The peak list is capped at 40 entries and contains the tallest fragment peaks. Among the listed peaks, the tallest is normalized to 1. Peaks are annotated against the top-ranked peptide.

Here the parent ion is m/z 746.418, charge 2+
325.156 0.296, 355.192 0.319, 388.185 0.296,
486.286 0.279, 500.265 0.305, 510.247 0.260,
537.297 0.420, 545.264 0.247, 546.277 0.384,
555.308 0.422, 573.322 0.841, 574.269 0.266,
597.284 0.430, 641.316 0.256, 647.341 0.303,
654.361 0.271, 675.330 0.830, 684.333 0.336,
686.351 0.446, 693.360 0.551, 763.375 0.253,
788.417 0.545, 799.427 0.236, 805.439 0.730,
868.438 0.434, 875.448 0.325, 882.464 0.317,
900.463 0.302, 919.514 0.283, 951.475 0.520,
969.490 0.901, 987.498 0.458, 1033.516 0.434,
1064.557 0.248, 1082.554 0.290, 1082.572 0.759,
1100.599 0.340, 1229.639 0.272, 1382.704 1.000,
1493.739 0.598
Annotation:
ion	m/z
y8	919.514
b5	486.286
b6	573.322
b8	799.427
b9	900.463
b10	987.498
b11	1100.599
b4-H2O	355.192
b6-H2O	555.308
b9-H2O	882.464
b10-H2O	969.490
b11-H2O	1082.572
b12-H2O	1229.639
internal-PETSLF	675.330
Shortlist:
* TLASLSPETSLFII	fairly high, 90%
Calculated mass: 1490.8232 Da; Intensity explained: 39%; Backbone bonds with an ion: 6 of 13; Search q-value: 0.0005; Residues whose order the peaks leave open: T1-L5, P7-E8, F12-I14

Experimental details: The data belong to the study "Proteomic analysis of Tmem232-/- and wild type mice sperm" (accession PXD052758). The material is from Mus musculus. Proteolysis: trypsin. The instrument in this experiment was timsTOF Pro. These are deconvoluted peaks, so an ion of higher charge, the precursor included, can appear at its 1+ m/z.